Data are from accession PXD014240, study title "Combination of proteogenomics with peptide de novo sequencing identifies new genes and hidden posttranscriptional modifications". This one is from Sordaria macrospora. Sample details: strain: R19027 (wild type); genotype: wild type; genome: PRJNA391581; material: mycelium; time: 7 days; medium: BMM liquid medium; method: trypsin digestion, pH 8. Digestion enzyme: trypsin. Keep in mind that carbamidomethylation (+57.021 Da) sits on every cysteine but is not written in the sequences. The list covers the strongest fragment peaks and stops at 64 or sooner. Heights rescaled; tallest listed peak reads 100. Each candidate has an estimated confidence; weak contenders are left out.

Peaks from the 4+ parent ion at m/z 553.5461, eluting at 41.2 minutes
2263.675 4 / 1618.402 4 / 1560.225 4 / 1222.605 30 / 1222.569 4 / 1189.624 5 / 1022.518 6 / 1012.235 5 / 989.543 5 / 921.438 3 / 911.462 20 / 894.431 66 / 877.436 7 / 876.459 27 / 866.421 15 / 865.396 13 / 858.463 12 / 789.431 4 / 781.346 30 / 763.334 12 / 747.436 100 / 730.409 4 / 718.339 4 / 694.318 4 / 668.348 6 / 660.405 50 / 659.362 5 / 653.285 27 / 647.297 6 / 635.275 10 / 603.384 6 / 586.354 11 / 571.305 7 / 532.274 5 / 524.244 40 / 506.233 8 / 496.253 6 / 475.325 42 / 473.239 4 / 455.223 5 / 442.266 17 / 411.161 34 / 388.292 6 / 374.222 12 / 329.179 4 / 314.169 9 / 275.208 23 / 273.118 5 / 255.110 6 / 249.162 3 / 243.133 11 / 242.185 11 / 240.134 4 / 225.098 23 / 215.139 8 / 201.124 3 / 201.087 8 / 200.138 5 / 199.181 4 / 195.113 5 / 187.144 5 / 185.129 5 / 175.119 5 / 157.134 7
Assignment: HSGELEQLKAELESGQSLKK
Est. probability: 0.99
Modified residues: none | Precursor mass error: +0.5 ppm | Explained intensity: 78% | Bonds covered: 15 of 19 | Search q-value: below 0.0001 | Protein: Uncharacterized protein (SMACR_03465, A0A8S8ZXP4) | Protein positions: 970-989 | Protein's organism: Sordaria macrospora | Measured neutral mass: 2210.155 Da | Residues the ladder does not order: H1-S2, G3-E4, A10-E11
Assigned peaks:
200.14  int. KA
201.09  int. AE
201.12  int. SL
215.14  int. EL-CO
225.10  b2+
242.19  int. LK
243.13  int. EL
255.11  int. SGQ-H2O
273.12  int. SGQ
275.21  y2+
314.17  int. AEL
329.18  int. KAE
374.22  y7++
388.29  y3+
411.16  b4+
442.27  int. LKAE
475.33  y4+
496.25  a5+
506.23  b5-H2O+
524.24  b5+
586.35  y5-NH3+
603.38  y5+
635.28  b6-H2O+
653.29  b6+
659.36  y12++
660.41  y6+
668.35  b12++
730.41  y7-NH3+
747.44  y7+
763.33  b7-H2O+
781.35  b7+
858.46  y8-H2O+
894.43  b8+
1022.52  b9+
1189.62  y11+
1222.61  b11+